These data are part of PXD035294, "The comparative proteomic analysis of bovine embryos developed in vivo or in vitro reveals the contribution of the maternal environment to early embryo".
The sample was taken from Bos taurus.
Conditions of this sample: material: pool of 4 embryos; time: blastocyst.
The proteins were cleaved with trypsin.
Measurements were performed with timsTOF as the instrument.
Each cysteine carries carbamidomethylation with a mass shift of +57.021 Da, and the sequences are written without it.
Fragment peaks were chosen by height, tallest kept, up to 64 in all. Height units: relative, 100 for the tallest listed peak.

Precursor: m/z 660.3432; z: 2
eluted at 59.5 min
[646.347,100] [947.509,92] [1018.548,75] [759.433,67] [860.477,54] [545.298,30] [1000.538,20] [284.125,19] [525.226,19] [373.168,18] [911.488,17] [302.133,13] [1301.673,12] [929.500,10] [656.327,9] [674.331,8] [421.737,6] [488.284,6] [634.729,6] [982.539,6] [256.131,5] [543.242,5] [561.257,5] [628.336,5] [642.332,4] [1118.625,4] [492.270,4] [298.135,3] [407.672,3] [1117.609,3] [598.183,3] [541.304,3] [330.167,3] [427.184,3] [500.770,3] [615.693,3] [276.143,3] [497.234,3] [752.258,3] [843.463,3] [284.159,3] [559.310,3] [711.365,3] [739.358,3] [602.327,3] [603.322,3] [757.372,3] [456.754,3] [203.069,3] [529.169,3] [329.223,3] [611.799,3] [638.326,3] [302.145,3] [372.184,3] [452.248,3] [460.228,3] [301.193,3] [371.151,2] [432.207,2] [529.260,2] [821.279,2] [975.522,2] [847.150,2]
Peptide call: DSVASTITGVVDR (prob. 99%)
Modifications: none | Molecular formula: C54H94N16O22 | Precursor mass error: -0.8 ppm | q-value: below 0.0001 | Order taken from the database: D1-S2, V10-R13
Labelled peaks:
[646.347,100](y6) [947.509,92](y9) [1018.548,75](y10) [759.433,67](y7) [860.477,54](y8) [545.298,30](y5) [1000.538,20](y10-H2O) [284.125,19](b3-H2O) [525.226,19](unknown) [373.168,18](b4) [911.488,17](unknown) [302.133,13](b3) [1301.673,12](unknown) [929.500,10](y9-H2O) [656.327,9](b7-H2O) [674.331,8](b7) [421.737,6](y8-H2O++) [488.284,6](y4) [634.729,6](unknown) [982.539,6](unknown) [256.131,5](unknown) [543.242,5](b6-H2O) [561.257,5](b6) [628.336,5](y6-H2O) [642.332,4](unknown) [1118.625,4](unknown) [492.270,4](unknown) [298.135,3](unknown) [407.672,3](unknown) [1117.609,3](y11) [598.183,3](unknown) [541.304,3](unknown) [330.167,3](unknown) [427.184,3](unknown) [500.770,3](y10-H2O++) [615.693,3](unknown) [276.143,3](unknown) [497.234,3](unknown) [752.258,3](unknown) [843.463,3](y8-NH3) [284.159,3](unknown) [559.310,3](y11++) [711.365,3](unknown) [739.358,3](unknown) [602.327,3](unknown) [603.322,3](unknown) [757.372,3](b8-H2O) [456.754,3](unknown) [203.069,3](unknown) [529.169,3](unknown) [329.223,3](unknown) [611.799,3](unknown) [638.326,3](unknown) [302.145,3](unknown) [372.184,3](y3-NH3) [452.248,3](unknown) [460.228,3](unknown) [301.193,3](unknown) [371.151,2](unknown) [432.207,2](unknown) [529.260,2](unknown) [821.279,2](unknown) [975.522,2](unknown) [847.150,2](unknown)